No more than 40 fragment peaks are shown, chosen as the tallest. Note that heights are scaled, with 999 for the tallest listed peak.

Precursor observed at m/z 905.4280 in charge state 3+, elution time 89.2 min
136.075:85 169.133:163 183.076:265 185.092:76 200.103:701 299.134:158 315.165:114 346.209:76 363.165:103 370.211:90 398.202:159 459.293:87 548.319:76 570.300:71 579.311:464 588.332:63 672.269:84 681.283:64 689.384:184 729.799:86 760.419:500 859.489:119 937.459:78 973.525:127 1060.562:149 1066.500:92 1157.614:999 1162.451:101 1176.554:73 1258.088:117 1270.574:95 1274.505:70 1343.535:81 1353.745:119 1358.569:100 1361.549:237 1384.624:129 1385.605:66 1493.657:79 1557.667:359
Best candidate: AQYTM[+15.9949]TFDHYSPVPSNVATEIQAK
Certainty: high
Molecular formula: C120H180N30O40S | Mass error: -2.7 ppm | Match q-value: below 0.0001 | Residues whose order the peaks leave open: A1-Q2, T4-Y10, Q22-K24
Labelled peaks:
m/z 136.075: Imm-Y
m/z 183.076: b2-NH3
m/z 185.092: internal SP
m/z 200.103: b2
m/z 299.134: internal PSN
m/z 346.209: y3
m/z 363.165: b3
m/z 398.202: internal VPSN
m/z 459.293: y4
m/z 570.300: y11-H2O++
m/z 579.311: y11++
m/z 588.332: y5
m/z 672.269: b11-H2O++
m/z 681.283: b11++
m/z 689.384: y6
m/z 729.799: b12++
m/z 760.419: y7
m/z 859.489: y8
m/z 973.525: y9
m/z 1060.562: y10
m/z 1157.614: y11
m/z 1176.554: y21++
m/z 1258.088: y22++
m/z 1274.505: b10
m/z 1343.535: b11-H2O
m/z 1353.745: y13
m/z 1361.549: b11
m/z 1557.667: b13

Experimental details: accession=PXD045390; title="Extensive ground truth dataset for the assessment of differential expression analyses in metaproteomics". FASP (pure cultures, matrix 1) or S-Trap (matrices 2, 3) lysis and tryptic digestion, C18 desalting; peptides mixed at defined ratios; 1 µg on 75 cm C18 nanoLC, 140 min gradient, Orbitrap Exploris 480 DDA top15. The proteins were cleaved with trypsin. Instrument and fragmentation method: Orbitrap Exploris 480, HCD.